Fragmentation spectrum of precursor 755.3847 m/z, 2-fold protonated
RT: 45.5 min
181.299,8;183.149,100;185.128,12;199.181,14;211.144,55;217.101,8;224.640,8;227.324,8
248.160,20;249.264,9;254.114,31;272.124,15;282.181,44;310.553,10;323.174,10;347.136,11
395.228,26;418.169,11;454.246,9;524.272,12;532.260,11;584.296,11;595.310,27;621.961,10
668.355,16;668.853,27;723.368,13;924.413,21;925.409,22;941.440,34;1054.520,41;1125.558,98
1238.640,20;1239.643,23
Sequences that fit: {"SSPLALW(diox)QAEFTK": "high"}
Elemental formula: C69H104N16O22
Calculated monoisotopic mass: 1508.7511 Da
Share of listed intensity explained: 81%
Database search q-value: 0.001
Order not shown by the fragments: T12-K13
Annotated peaks:
| m/z | ion |
|---|---|
| 248.160 | y2 |
| 395.228 | y3 |
| 524.272 | y4 |
| 595.310 | y5 |
| 723.368 | y6 |
| 941.440 | y7 |
| 1054.520 | y8 |
| 1125.558 | y9 |
| 1238.640 | y10 |
| 668.355 | y11²⁺ |
| 272.124 | b3 |
| 924.413 | y7-NH3 |
| 254.114 | b3-H2O |
| 183.149 | int(PL-CO) |
| 185.128 | int(LA) |
| 211.144 | int(PL) |
| 282.181 | int(PLA) |
| 347.136 | int(W(diox)Q) |
| 925.409 | y7-NH3 13C |
| 1239.643 | y10 13C |

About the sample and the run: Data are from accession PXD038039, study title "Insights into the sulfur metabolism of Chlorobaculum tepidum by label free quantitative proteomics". The sample material stems from Chlorobaculum tepidum TLS. Recorded for this sample: material: extracellular sulfur globules; time: 40 hours post incubation. The peptides come from proteins digested with trypsin. Fragmentation was carried out by HCD.